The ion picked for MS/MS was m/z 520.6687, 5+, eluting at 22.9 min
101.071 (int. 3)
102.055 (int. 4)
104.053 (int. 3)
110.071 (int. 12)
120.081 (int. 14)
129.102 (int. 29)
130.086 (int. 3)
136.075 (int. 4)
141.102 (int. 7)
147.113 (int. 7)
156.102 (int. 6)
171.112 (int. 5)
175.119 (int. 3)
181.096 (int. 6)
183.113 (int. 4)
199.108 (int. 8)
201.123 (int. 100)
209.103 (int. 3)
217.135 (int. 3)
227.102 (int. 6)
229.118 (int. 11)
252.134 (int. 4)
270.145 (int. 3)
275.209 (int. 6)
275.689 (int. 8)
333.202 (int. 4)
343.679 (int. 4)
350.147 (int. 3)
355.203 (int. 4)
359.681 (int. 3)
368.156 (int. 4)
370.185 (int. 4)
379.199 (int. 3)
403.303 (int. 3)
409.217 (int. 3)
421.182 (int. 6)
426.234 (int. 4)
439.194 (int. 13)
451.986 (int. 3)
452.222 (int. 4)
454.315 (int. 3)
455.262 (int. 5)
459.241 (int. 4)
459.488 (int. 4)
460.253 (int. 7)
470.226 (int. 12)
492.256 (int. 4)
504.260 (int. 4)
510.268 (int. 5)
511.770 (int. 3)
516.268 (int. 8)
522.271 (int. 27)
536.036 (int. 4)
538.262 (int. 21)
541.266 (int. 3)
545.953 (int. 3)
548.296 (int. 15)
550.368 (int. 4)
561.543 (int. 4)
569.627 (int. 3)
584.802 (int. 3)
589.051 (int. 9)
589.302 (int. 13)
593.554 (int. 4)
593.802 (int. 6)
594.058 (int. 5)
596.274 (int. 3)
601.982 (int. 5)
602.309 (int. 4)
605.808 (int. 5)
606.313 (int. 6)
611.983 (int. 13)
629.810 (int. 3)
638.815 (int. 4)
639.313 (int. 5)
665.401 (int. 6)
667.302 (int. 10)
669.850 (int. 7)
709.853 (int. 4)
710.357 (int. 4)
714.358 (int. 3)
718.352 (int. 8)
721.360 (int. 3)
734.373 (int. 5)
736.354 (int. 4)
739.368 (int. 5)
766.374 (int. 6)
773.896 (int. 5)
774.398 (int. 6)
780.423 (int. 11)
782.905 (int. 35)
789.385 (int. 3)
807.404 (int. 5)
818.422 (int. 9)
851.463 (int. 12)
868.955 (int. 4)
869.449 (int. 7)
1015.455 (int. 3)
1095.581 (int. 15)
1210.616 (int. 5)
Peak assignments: 102.06: immonium E, 110.07: immonium H, 120.08: immonium F, 129.10: y1-H2O, 130.09: y1-NH3, 147.11: y1, 171.11: internal AV, 181.10: internal PT-H2O, 199.11: internal PT, 201.12: a2, 209.10: internal HA, 227.10: internal PE, 229.12: b2, 252.13: internal PTA-H2O, 270.15: internal PTA, 275.21: y2, 275.69: y4++, 333.20: y5++, 350.15: internal ETH-H2O, 368.16: internal ETH, 403.30: y3, 409.22: internal THAV, 426.23: y7++, 439.19: internal ETHA, 470.23: internal PEKD, 522.27: y13+++, 545.95: y14+++, 548.30: y9++, 550.37: y4, 596.27: b5, 605.81: y10++, 606.31: y10++ isotope, 611.98: y16+++, 639.31: a6, 665.40: y5, 667.30: b6, 669.85: y11++, 734.37: y12++, 766.37: b7, 773.90: y13-H2O++, 774.40: y13-NH3++, 780.42: y6, 782.91: y13++, 818.42: y14++, 851.46: y7, 868.96: y15++, 869.45: y15++ isotope, 1095.58: y9, 1210.62: y10
Top hit: DIETHAVPTAPEKDPFADDFKKK
How sure: 0.99
Modifications: none
Molecular formula: C117H179N29O38
Calculated mass: 2598.2966 Da
Bond coverage: 18 of 22
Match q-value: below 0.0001
Source protein: Uncharacterized protein (Amuc_1385, B2UKT6)
Organism: Akkermansia muciniphila
Order not shown by the fragments: D1-I2, E3-H5, P15-F16

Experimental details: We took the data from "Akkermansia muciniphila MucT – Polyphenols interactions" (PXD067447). Derived from Akkermansia muciniphila ATCC BAA-835. Conditions of this sample: strain: MucT (ATCC BAA-835); material: cells; medium: basal medium; treatment: vehicle control; time: 12 h. Protein cleavage by trypsin. How were the spectra acquired? On Orbitrap Exploris 480, using HCD.